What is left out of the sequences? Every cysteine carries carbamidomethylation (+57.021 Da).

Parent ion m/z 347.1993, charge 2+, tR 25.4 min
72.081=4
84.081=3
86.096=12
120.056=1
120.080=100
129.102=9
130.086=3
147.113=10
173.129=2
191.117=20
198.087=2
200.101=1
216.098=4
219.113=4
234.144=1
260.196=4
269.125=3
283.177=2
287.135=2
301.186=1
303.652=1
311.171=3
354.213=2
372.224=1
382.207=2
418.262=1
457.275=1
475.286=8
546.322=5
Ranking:
  FAGASIK - 0.99
Mods: none; Monoisotopic mass: 692.3857 Da; Precursor mass error: -2.4 ppm; Matched intensity: 89%; Backbone bonds with an ion: 5 of 6; Residues the ladder does not order: A4-S5
Peak identities: 84.081 = immonium K-17; 86.096 = immonium L/I; 120.080 = immonium F; 129.102 = y1-18; 130.086 = y1-17; 147.113 = y1; 191.117 = a2; 198.087 = int. GAS-18; 200.101 = int. AGA; 216.098 = int. GAS; 219.113 = b2; 260.196 = y2; 287.135 = int. AGAS; 418.262 = y4; 457.275 = y5-18; 475.286 = y5; 546.322 = y6

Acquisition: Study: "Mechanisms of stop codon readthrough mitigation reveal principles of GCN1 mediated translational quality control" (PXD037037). Species listed for the study: Caenorhabditis elegans and Homo sapiens. Cleaved with trypsin. Peptides were fragmented with HCD and the spectra were recorded on Q Exactive HF.